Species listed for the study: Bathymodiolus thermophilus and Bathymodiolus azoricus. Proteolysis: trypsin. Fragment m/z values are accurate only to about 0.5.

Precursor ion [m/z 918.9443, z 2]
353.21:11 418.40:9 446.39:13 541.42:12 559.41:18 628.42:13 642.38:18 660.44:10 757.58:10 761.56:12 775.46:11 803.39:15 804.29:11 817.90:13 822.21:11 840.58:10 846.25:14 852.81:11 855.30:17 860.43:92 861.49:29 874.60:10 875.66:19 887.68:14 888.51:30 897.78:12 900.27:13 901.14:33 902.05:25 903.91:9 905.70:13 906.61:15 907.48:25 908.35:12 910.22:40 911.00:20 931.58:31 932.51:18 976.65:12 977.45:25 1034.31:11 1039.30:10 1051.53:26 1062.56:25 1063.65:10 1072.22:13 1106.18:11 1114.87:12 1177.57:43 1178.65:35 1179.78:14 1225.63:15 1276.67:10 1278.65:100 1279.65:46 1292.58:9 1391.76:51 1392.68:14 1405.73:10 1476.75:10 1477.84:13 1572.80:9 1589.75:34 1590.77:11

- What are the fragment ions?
  803.39: y8; 860.43: y9; 931.58: y10; 1062.56: y11; 1177.57: y12; 1278.65: y13; 1391.76: y14; 817.90: y17²⁺; 559.41: b6; 660.44: b7; 775.46: b8; 977.45: b10; 1405.73: b15; 1476.75: b16; 1589.75: b17; 642.38: b7-H2O; 888.51: b9-H2O; 1572.80: b17-NH3; 910.22: p-H2O²⁺; 861.49: y9 M+1; 932.51: y10 M+1; 1063.65: y11 M+1; 1178.65: y12 M+1; 1279.65: y13 M+1; 1392.68: y14 M+1; 1590.77: b17 M+1

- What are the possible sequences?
  - MASGVITDMAGNDAAAITK [confident]